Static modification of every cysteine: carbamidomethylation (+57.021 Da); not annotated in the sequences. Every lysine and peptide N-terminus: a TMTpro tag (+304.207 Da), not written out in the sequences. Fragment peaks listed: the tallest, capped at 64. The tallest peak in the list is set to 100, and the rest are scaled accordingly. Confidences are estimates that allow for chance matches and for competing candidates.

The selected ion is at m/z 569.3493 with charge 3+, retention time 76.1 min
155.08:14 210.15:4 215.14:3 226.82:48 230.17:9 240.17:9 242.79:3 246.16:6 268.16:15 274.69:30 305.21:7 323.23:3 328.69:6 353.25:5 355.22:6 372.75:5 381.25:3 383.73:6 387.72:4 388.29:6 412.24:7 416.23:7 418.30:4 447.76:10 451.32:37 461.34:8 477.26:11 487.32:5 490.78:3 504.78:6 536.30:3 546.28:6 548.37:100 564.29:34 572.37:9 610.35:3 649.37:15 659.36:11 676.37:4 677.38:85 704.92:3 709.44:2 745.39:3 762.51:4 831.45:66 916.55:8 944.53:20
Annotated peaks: y1 +K = 451.32 | y2 +P = 548.37 | y2(2+) = 274.69 | y4 +LT = 762.51 | b2 +GD = 477.26 | b3 +S = 564.29 | b4 +L = 677.38 | b6 +PG = 831.45 | b7 +L = 944.53 | y4-H2O(2+) = 372.75 | b3-H2O = 546.28 | b4-H2O = 659.36 | a3 = 536.30 | a7 = 916.55 | int(PG) = 155.08 | int(LT) = 215.14 | int(LPG) = 268.16 | int(LPGL) = 381.25 | cleaved tag = 305.21
Best match: GDSLPGLLTPK
Match confidence: 99%
Other candidates: -
Formula: C65[13C]14H134N14[15N]4O22; Precursor mass error: -0.6 ppm; Backbone bonds with an ion: 7 of 10; Species: Bdellovibrio bacteriovorus; Measured neutral mass: 1705.026 Da

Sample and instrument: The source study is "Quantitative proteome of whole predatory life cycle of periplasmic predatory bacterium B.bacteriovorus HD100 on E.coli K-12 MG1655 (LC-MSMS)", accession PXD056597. organism=Bdellovibrio bacteriovorus HD100. Sample details: strain: HD100 and K-12 MG1655; material: cell pellet; genotype: wild type; medium: Ca/HEPES buffer. The digesting enzyme was trypsin. Instrument used: Orbitrap Fusion Lumos.